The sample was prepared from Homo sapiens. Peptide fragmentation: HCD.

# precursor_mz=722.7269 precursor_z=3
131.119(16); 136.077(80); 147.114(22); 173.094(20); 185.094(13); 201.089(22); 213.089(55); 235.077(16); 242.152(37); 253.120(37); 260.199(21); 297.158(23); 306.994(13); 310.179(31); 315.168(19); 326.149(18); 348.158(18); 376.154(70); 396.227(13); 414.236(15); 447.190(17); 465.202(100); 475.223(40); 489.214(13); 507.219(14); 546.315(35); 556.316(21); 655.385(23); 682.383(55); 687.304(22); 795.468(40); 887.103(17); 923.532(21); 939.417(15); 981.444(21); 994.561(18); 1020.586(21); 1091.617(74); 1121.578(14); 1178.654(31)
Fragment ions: {"147.114": "y1", "310.179": "y2", "682.383": "y6", "795.468": "y7", "923.532": "y8", "994.561": "y9", "1091.617": "y10", "546.315": "y10^2", "1178.654": "y11", "242.152": "b2", "556.316": "b6", "655.385": "b7", "185.094": "int SP", "235.077": "int SM[+15.9949]", "297.158": "int PAQ", "315.168": "int SAGV", "136.077": "immonium Y"}
Assignment: LQSAGVVVSM[+15.9949]SPAQLGTTIYK
Conf.: near certain
Chemical formula: C95H160N24O31S | Monoisotopic mass: 2165.1402 Da | Bonds covered: 11 of 20 | Protein match: Succinate--CoA ligase [ADP/GDP-forming] subunit alpha, mitochondrial (SUCLG1, P53597) | Residues: 318-338 | Organism: Homo sapiens